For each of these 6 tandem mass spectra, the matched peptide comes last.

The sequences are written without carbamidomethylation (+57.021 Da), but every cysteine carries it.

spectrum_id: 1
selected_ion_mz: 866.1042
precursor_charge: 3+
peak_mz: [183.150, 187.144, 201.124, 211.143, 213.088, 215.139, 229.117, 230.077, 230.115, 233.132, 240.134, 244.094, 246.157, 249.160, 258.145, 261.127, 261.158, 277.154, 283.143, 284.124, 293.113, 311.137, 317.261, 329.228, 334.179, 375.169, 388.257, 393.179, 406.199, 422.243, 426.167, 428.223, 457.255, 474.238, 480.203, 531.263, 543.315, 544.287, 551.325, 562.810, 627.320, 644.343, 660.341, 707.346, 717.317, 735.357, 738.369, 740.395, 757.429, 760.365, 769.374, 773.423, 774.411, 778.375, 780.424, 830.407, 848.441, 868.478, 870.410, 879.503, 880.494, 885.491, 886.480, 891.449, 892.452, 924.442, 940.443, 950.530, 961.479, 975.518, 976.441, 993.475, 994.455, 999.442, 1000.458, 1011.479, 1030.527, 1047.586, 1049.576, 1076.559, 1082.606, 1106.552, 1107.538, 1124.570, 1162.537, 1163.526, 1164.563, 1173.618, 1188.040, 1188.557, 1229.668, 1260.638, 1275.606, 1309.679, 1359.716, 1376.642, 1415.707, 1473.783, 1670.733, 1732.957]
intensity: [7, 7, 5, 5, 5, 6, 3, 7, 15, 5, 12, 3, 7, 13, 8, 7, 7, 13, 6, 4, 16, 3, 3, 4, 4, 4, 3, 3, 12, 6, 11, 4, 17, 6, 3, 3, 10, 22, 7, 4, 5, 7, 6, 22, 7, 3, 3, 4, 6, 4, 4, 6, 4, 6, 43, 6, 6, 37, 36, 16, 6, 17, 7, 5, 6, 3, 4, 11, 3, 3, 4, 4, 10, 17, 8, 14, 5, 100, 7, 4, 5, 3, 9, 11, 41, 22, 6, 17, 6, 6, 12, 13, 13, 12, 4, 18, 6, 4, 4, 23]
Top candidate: IYSLNEGYALYFDPAVTQYLQK
ID confidence: very strong, 99%
Fragment ions: 249.160 -> a2, 258.145 -> y2-NH3, 277.154 -> b2, 284.124 -> DPA internal, 375.169 -> TQY-H2O internal, 388.257 -> y3, 393.179 -> TQY internal, 426.167 -> YFD internal, 551.325 -> y4, 660.341 -> PAVTQY internal, 760.365 -> b7-NH3, 780.424 -> y6, 879.503 -> y7, 940.443 -> b8, 950.530 -> y8, 993.475 -> b9-H2O, 994.455 -> b9-NH3, 1011.479 -> b9, 1047.586 -> y9, 1106.552 -> b10-H2O, 1107.538 -> b10-NH3, 1124.570 -> b10, 1309.679 -> y11

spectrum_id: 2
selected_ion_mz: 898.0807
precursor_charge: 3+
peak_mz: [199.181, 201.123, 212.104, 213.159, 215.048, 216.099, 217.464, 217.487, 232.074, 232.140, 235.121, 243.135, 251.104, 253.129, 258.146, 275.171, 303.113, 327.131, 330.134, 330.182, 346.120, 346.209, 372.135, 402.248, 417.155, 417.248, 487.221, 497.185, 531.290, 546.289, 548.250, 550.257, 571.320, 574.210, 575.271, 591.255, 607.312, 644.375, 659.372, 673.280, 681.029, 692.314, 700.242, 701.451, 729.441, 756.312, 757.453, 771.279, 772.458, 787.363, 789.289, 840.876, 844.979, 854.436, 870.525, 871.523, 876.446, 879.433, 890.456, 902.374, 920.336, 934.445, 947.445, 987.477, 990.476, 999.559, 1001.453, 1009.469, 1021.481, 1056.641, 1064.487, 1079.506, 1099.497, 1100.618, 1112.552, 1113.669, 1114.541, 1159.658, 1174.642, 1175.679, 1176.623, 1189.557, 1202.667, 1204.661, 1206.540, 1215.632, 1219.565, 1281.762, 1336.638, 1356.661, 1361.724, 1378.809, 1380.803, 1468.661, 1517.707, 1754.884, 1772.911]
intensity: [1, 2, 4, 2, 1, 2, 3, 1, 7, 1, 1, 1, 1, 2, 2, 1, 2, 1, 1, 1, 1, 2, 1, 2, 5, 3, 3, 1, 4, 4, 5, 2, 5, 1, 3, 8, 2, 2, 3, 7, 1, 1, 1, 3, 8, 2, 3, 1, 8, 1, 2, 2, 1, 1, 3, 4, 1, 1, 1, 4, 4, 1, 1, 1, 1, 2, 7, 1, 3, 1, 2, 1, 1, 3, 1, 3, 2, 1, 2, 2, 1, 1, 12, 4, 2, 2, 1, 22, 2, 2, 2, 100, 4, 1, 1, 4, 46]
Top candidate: SQEDEEAMPPYEADTQVLIEAAQK
ID confidence: strong, 90%
Fragment ions: 216.099 -> b2, 258.146 -> y2-NH3, 275.171 -> y2, 327.131 -> b3-H2O, 346.209 -> y3, 417.248 -> y4, 487.221 -> PPYE internal, 546.289 -> y5, 659.372 -> y6, 673.280 -> PPYEAD internal, 700.242 -> b6-H2O, 771.279 -> b7-H2O, 772.458 -> y7, 789.289 -> b7, 871.523 -> y8, 920.336 -> b8, 1754.884 -> y16-H2O, 1772.911 -> y16

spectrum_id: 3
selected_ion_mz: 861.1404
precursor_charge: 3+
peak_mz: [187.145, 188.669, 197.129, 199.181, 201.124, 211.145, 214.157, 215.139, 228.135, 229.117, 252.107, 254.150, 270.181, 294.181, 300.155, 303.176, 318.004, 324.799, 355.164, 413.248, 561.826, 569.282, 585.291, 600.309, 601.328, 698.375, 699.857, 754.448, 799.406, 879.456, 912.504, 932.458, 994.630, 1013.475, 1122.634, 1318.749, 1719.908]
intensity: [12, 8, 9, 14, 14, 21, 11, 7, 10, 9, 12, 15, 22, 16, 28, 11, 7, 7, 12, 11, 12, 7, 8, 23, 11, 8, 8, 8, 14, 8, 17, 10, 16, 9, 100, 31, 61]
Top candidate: GVILNVASASGMYPVPLLTLYSSTK
ID confidence: strong, 90%
Fragment ions: 270.181 -> b3, 294.181 -> PVP internal, 561.826 -> y10++, 585.291 -> y5, 698.375 -> y6, 754.448 -> b8, 799.406 -> y7, 912.504 -> b10, 1122.634 -> y10, 1318.749 -> y12

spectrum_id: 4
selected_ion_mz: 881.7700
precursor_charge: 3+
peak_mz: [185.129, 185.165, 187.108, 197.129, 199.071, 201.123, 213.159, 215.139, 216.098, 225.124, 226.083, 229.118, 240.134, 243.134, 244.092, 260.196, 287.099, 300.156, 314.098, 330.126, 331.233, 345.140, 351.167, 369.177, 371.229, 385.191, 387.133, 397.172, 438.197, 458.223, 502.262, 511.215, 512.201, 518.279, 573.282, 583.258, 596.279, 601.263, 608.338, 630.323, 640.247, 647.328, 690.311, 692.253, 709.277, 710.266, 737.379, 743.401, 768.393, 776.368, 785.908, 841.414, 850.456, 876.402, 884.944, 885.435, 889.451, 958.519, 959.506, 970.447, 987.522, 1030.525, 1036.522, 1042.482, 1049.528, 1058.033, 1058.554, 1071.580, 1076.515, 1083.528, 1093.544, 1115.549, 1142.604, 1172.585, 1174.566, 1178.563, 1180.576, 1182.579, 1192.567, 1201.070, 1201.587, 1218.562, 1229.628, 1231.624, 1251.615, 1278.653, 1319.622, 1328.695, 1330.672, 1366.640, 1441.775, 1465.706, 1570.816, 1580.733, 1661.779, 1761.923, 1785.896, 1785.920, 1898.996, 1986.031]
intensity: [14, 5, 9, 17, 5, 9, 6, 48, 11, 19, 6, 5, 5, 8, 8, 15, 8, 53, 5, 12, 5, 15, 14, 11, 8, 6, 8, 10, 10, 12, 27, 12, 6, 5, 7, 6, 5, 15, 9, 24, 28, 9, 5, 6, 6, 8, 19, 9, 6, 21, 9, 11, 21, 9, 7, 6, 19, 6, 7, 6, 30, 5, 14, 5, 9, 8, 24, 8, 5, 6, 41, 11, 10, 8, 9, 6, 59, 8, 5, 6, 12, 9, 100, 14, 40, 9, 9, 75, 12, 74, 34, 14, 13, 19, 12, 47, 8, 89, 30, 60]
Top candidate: ELGDNESISQEIVGNAHIENYALK
ID confidence: very strong, 99%
Fragment ions: 185.129 -> AL internal, 185.165 -> IV-CO internal, 201.123 -> SI internal, 213.159 -> IV internal, 215.139 -> a2, 216.098 -> SQ internal, 225.124 -> b2-H2O, 226.083 -> NE-H2O internal, 243.134 -> b2, 244.092 -> NE internal, 260.196 -> y2, 287.099 -> GDN internal, 300.156 -> b3, 331.233 -> y3, 345.140 -> SQE internal, 397.172 -> b4-H2O, 458.223 -> ISQE internal, 511.215 -> b5-H2O, 512.201 -> b5-NH3, 608.338 -> y5, 640.247 -> b6-H2O, 737.379 -> y6, 785.908 -> y14++, 841.414 -> y15-NH3++, 850.456 -> y7, 884.944 -> y16-NH3++, 987.522 -> y8, 1049.528 -> y19-NH3++, 1058.033 -> y19++, 1058.554 -> y9, 1172.585 -> y10, 1192.567 -> b22++, 1201.070 -> y22++, 1229.628 -> y11, 1328.695 -> y12, 1441.775 -> y13, 1570.816 -> y14, 1785.920 -> y16, 1898.996 -> y17, 1986.031 -> y18

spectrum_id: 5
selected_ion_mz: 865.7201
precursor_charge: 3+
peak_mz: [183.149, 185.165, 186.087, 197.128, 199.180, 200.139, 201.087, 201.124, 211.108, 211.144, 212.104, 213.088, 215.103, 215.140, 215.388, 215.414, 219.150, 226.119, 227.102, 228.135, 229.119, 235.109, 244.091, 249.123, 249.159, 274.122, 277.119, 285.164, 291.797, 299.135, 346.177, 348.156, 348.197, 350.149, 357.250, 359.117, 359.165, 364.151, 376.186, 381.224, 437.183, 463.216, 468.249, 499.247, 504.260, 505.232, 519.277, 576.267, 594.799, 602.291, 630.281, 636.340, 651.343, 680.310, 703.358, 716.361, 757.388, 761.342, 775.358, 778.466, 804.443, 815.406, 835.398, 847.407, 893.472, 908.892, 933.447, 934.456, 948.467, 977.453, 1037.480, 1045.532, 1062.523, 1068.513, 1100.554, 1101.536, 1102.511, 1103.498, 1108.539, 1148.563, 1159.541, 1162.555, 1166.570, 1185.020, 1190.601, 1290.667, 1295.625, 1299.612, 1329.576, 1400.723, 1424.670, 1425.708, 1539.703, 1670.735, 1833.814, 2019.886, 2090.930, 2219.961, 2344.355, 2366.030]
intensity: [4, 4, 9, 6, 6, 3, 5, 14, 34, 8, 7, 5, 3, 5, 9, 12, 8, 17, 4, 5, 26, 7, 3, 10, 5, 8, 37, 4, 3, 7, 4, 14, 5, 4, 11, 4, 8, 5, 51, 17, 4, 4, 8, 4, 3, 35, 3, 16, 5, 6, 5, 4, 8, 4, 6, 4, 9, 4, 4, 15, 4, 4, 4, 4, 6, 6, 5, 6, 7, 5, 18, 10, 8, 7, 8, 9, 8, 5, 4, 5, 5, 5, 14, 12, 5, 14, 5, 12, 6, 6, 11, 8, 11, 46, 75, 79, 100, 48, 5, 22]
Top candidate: [Acetyl]-SVFEAWYMDEESGEDQRLPHK
ID confidence: very strong, 99%
Fragment ions: 183.149 -> LP-CO internal, 201.087 -> EA internal, 201.124 -> a2, 211.108 -> b2-H2O, 211.144 -> LP internal, 229.119 -> b2, 244.091 -> DQ internal, 249.123 -> FE-CO internal, 277.119 -> FE internal, 285.164 -> QR internal, 348.156 -> FEA internal, 348.197 -> a3, 350.149 -> WY internal, 376.186 -> b3, 381.224 -> y3, 505.232 -> b4, 576.267 -> b5, 761.342 -> y13-H2O++, 778.466 -> y6, 908.892 -> y15-NH3++, 1062.523 -> y9-NH3, 1148.563 -> y10-H2O, 1166.570 -> y10, 1295.625 -> y11, 1424.670 -> y12, 1539.703 -> y13, 1670.735 -> y14, 1833.814 -> y15, 2019.886 -> y16, 2090.930 -> y17, 2219.961 -> y18

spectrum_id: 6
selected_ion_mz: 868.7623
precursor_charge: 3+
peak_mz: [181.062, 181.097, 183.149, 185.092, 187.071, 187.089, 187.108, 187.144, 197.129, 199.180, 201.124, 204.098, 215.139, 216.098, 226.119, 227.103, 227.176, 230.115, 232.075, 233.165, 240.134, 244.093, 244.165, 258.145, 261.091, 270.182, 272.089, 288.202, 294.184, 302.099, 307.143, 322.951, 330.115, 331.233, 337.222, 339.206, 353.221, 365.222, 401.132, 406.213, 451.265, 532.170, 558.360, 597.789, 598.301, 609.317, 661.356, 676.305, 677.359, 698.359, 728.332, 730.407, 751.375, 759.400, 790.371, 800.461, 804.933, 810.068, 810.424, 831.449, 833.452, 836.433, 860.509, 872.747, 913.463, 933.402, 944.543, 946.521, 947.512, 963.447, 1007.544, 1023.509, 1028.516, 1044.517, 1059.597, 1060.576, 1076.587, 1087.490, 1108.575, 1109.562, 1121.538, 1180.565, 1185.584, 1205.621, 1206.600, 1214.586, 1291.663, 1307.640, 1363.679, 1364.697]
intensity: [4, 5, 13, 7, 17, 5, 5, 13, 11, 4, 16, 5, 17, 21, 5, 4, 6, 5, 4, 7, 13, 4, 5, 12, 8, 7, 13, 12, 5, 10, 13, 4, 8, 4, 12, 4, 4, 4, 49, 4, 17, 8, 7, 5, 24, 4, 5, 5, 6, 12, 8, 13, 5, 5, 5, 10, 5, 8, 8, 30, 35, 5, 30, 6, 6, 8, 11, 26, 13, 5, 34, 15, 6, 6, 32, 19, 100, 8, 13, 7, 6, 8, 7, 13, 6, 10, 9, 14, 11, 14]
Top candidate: LTLMCDQAPGPITM[Oxidation]DLTGDLNALK
ID confidence: strong, 90%
Fragment ions: 187.144 -> a2, 197.129 -> b2-H2O, 215.139 -> b2, 331.233 -> y3, 558.360 -> y5, 730.407 -> y7, 759.400 -> y14++, 831.449 -> y8, 836.433 -> y16++, 944.543 -> y9, 1087.490 -> b10, 1206.600 -> y11, 1307.640 -> y12

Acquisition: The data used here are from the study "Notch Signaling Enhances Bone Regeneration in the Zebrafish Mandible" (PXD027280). The sample was taken from Danio rerio. Homogenized mandible tissue protein (200 µg) digested by FASP with LysC and trypsin, C18 desalted; nanoUPLC 180 min reversed-phase gradient on Q Exactive HF, positive ESI, Top15 data-dependent HCD. Proteins were digested with trypsin. Instrument | Q Exactive HF. These are deconvoluted peaks, so an ion of higher charge, the precursor included, can appear at its 1+ m/z.